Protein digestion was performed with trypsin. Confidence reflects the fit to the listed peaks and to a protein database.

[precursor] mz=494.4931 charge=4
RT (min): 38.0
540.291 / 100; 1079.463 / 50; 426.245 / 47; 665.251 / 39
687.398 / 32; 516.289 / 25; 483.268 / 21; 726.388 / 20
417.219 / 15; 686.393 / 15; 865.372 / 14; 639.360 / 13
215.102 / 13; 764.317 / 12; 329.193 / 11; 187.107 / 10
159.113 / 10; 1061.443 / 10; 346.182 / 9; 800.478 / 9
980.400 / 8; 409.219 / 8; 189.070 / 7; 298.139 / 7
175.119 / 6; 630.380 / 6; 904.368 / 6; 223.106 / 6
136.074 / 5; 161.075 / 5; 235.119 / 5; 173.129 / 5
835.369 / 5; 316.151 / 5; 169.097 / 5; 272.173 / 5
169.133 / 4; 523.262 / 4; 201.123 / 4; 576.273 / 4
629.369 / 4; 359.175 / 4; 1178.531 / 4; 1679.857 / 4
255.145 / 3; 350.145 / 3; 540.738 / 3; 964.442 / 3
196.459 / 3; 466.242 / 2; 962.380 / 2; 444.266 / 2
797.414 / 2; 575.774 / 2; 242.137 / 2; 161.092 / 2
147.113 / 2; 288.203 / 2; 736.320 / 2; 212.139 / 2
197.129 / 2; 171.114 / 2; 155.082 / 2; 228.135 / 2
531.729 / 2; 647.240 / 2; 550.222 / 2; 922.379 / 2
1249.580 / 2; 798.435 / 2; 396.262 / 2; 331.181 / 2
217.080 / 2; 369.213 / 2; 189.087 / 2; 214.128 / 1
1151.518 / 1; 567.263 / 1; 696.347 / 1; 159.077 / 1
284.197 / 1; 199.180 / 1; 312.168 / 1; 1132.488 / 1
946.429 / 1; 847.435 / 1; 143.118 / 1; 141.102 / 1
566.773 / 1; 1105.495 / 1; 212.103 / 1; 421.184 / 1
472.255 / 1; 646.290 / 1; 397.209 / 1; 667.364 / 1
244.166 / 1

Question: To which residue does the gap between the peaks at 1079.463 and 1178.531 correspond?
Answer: The difference is 99.068, which corresponds to valine (V), residue mass 99.068.

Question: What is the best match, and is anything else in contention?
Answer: VDTVPHDAEDVASVGGPGPR
Assignment confidence: secure

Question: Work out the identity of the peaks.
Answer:
143.118: int VA-CO
155.082: int GP
159.077: int AS
169.133: int VP-CO
171.114: int VA
173.129: int TV-CO
175.119: y1
187.107: a2
189.087: int DT-CO
197.129: int VP
201.123: int TV
212.103: int GGP
215.102: b2
217.080: int DT
235.119: int PH
242.137: y5++
255.145: y2-NH3
272.173: y2
298.139: b3-H2O
312.168: y3-NH3
316.151: b3
329.193: y3
350.145: int PHD
397.209: b4-H2O
409.219: y4-NH3
421.184: int PHDA
426.245: y4
466.242: y5-NH3
483.268: y5
523.262: y6-NH3
540.291: y6
550.222: int PHDAE
639.360: y7
665.251: int PHDAED
726.388: y8
946.429: b9-H2O
964.442: b9
1061.443: b10-H2O
1079.463: b10
1178.531: b11
1249.580: b12
Likely interfering peptide: GMIGIVAGGGR, charge 2, m/z 494.27; its peaks: b2 189.070, y4 346.182, b4 359.175, y5 417.219, y6 516.289, y7 629.369, y8 686.393